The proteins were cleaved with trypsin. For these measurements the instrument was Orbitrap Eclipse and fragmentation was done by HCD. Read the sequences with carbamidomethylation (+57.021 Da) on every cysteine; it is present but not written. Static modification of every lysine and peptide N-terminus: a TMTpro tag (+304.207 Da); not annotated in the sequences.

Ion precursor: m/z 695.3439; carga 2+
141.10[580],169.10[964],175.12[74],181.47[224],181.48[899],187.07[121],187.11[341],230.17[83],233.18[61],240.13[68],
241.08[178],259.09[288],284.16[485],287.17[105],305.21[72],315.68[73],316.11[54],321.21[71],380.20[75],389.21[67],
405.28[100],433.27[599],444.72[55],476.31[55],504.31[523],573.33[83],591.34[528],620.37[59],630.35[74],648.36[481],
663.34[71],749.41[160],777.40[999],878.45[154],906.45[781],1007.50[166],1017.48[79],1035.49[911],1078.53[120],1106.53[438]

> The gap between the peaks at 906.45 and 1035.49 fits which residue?
The interval measures 129.04 and matches glutamate (E), residue mass 129.04.

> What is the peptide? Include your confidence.
QASGEEEAPAP (confidence 99%)

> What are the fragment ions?
169.10	y2-H2O+
187.07	int(GE)
187.11	y2+
240.13	int(APA)
241.08	int(EE-H2O)
259.09	int(EE)
284.16	y3+
305.21	tag ion
316.11	int(GEE)
405.28	a1+
433.27	b1+
476.31	a2+
504.31	b2+
573.33	b3-H2O+
591.34	b3+
620.37	a4+
630.35	b4-H2O+
648.36	b4+
749.41	a5+
777.40	b5+
878.45	a6+
906.45	b6+
1007.50	a7+
1017.48	b7-H2O+
1035.49	b7+
1078.53	a8+
1106.53	b8+

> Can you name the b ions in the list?
b1, b2, b3, b4, b5, b6, b7 and b8.

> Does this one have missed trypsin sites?
The peptide contains none.